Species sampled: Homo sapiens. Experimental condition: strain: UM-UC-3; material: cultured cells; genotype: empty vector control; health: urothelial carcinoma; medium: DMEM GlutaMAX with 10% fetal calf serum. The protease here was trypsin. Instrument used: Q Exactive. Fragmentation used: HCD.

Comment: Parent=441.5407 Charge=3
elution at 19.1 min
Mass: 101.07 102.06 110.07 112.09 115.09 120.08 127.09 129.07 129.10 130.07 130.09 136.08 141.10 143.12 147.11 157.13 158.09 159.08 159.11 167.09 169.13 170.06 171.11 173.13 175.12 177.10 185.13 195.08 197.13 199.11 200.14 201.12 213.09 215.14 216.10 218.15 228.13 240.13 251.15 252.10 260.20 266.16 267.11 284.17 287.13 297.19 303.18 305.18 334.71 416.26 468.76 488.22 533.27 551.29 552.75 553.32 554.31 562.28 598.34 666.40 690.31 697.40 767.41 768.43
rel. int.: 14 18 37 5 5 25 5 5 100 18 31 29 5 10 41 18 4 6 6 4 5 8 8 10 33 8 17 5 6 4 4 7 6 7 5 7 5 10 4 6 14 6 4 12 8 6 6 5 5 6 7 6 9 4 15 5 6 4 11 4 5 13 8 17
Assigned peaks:
ion	m/z
y1-H2O	129.10
y1	147.11
y1-NH3	130.09
immonium E	102.06
immonium Q	101.07
a1	143.12
b1	171.11
y2-NH3	201.12
y2	218.15
b4	488.22
y3	305.18
b2	228.13
y5	562.28
a2	200.14
Peptide: [Carbamidomethyl]-LGEMWSEQSAK - leaning, 80%; alternatively something else - doubtful, 20%
Observed mass: 1321.600 Da